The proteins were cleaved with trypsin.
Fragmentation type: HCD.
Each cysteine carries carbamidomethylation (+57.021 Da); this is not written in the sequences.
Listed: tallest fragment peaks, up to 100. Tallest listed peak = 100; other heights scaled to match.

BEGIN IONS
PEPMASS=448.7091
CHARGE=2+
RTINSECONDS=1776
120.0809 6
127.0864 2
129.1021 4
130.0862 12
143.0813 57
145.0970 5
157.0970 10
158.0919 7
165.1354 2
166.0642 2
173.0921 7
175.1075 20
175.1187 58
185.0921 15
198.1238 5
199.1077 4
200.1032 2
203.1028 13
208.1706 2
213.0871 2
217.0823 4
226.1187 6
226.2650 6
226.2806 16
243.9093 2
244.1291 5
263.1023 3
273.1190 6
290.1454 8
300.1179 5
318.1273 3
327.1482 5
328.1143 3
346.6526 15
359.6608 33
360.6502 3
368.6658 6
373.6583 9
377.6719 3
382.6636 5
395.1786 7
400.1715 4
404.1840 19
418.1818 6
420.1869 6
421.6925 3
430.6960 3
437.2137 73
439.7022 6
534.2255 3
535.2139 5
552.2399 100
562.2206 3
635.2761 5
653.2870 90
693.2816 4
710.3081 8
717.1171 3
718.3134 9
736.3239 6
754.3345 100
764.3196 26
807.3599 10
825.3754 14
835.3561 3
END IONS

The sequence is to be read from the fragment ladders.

Neutral precursor mass: 895.404 Da, from m/z 448.7091 at charge 2+.

Reading from the C-terminal end, the y series starts at water plus a proton (19.018):
y1 175.1187: +156.1009 = R
y2 290.1454: +115.0267 = D
y3 437.2137: +147.0683 = F
y4 552.2399: +115.0262 = D
y5 653.2870: +101.0471 = T
y6 754.3345: +101.0475 = T
y7 825.3754: +71.0409 = A
What is left from the last y ion to MH+: 71.04 = A

Reading the b ions from the N-terminus, with a proton (1.007) as the start:
b2 143.0813: +142.0740 = maybe A + A
b3 244.1291: +101.0478 = T

AATTDFDR is the matched peptide, and its calculated mass is 895.404 Da.

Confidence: 99%
Peak identities: 120.0809 -> imm(F) | 143.0813 -> b2 | 145.0970 -> AT-CO internal | 158.0919 -> y1-NH3 | 173.0921 -> AT internal | 175.1075 -> TT-CO internal | 175.1187 -> y1 | 185.0921 -> TT-H2O internal | 203.1028 -> TT internal | 217.0823 -> TD internal | 226.1187 -> b3-H2O | 244.1291 -> b3 | 263.1023 -> DF internal | 273.1190 -> y2-NH3 | 290.1454 -> y2 | 300.1179 -> TTD-H2O internal | 318.1273 -> TTD internal | 327.1482 -> y5++ | 368.6658 -> y6-H2O++ | 377.6719 -> y6++ | 404.1840 -> y7-H2O++ | 420.1869 -> y3-NH3 | 437.2137 -> y3 | 439.7022 -> parent-H2O++ | 534.2255 -> y4-H2O | 535.2139 -> y4-NH3 | 552.2399 -> y4 | 635.2761 -> y5-H2O | 653.2870 -> y5 | 736.3239 -> y6-H2O | 754.3345 -> y6 | 807.3599 -> y7-H2O | 825.3754 -> y7